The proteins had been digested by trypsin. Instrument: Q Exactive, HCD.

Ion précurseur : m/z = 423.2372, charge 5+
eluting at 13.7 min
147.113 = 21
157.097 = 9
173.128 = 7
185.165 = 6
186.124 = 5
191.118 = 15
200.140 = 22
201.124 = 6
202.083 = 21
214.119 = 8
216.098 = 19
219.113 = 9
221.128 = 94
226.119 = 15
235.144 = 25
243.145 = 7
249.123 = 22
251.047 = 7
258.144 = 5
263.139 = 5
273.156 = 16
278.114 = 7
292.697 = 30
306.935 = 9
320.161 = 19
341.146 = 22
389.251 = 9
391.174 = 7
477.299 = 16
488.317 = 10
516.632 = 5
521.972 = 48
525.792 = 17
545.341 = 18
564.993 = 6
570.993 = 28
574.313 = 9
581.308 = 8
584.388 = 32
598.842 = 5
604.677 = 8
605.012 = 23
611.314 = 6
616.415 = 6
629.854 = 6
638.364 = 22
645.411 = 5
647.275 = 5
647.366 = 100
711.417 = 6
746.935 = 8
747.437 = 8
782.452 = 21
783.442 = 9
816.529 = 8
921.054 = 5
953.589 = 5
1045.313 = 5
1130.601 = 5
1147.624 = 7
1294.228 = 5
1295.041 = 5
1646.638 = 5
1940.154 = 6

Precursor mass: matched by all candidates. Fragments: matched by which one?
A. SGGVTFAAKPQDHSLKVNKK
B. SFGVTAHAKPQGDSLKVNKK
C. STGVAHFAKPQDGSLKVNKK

A; SGGVTFAAKPQDHSLKVNKK.

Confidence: 0.99
Assigned peaks: 147.113 = y1, 389.251 = y3, 488.317 = y4, 616.415 = y5, 816.529 = y7, 953.589 = y8, 477.299 = y8++, 598.842 = y10++, 647.366 = y11++, 711.417 = y12++, 746.935 = y13++, 782.452 = y14++, 521.972 = y14+++, 570.993 = y15+++, 604.677 = y16+++, 202.083 = b3, 638.364 = y11-H2O++, 214.119 = GGV internal, 258.144 = GVT internal, 320.161 = TFA internal, 341.146 = PQD internal, 747.437 = y13++ 13C